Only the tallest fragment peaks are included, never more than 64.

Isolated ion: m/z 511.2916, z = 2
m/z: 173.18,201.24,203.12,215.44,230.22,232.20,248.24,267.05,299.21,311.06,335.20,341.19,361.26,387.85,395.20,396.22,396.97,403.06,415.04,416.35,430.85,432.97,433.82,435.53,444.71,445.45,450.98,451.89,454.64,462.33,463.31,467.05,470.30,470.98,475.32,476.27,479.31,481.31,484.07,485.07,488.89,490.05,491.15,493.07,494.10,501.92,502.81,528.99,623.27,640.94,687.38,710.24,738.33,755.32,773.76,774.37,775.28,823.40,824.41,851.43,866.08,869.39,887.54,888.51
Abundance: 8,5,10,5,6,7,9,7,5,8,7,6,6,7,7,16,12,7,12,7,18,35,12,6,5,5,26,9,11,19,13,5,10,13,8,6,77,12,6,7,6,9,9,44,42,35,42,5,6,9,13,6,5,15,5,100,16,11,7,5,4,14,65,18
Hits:
  K(+6.02)LSSAM(+15.99)SAAK(+6.02) - near certain
Modified residues: a heavy SILAC label on K1, oxidation on M6 and a heavy SILAC label on K10
Calculated mass: 1020.5676 Da
Bond coverage: 5 of 9
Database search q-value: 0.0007
From protein: Malate dehydrogenase, cytoplasmic (Mdh1, P14152)
Protein's organism: Mus musculus
Precursor neutral mass: 1020.569 Da
Fragment ions: y8 = 774.37, y9 = 887.54, b5 = 493.07, parent-H2O²⁺ = 501.92, y9 M+1 = 888.51, y8 M+1 = 775.28, b9 = 869.39, y7 = 687.38, b2 = 248.24, b5-H2O = 475.32, y8²⁺ = 387.85, b3 = 335.20, b2-H2O = 230.22, b7-NH3 = 710.24, b6-NH3 = 623.27, b9-H2O = 851.43

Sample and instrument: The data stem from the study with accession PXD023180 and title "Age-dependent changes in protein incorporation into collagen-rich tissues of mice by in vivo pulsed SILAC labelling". The sample analysed here came from Mus musculus. Experimental condition: treatment: pulsed SILAC heavy lysine diet. The enzyme used for digestion was trypsin. Fragmentation technique: CID. The fragment scans are low resolution (about ±0.5 m/z).